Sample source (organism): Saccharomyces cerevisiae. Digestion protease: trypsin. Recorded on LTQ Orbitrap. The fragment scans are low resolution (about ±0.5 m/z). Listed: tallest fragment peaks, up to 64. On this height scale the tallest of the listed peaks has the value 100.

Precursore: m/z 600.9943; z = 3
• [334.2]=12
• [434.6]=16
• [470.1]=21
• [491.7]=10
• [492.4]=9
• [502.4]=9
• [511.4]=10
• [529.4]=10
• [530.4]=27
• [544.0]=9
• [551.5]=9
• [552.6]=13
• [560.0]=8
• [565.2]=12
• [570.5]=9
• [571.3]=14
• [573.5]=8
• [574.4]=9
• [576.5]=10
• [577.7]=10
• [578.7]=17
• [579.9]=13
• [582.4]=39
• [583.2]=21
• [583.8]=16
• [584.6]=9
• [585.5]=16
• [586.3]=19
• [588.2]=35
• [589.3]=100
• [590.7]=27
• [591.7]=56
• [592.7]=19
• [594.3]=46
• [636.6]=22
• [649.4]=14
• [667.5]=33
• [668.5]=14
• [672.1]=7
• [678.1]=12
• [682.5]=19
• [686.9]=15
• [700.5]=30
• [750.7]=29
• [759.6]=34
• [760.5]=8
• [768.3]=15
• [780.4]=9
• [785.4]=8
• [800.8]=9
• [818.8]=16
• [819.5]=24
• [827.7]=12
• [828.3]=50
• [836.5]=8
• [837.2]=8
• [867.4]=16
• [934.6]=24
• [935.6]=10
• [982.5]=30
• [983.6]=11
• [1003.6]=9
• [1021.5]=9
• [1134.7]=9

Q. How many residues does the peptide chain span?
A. Its length is 15 residues.

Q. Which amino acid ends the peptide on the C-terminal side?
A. Lysine (K)

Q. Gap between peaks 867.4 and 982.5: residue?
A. The step is 115.1; aspartate (D) has residue mass 115.0 and matches it.

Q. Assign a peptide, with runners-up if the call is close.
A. R[Label:13C(6)]NQAETLDSIHTYLK[Label:13C(6)]
How sure: very high, 99%

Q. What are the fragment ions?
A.
434.6 y7++
491.7 y8++
511.4 b9++
530.4 y4
636.6 b11++
667.5 y5
668.5 y5 13C
686.9 b12++
759.6 b13-H2O++
780.4 y6
819.5 b7
867.4 y7
934.6 b8
935.6 b8 13C
982.5 y8
983.6 y8 13C
1021.5 b9
1134.7 b10

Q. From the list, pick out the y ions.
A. y4, y5, y6, y7 and y8.

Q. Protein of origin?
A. Uncharacterized protein YLR287C (YLR287C, Q05881), residues 273 to 287.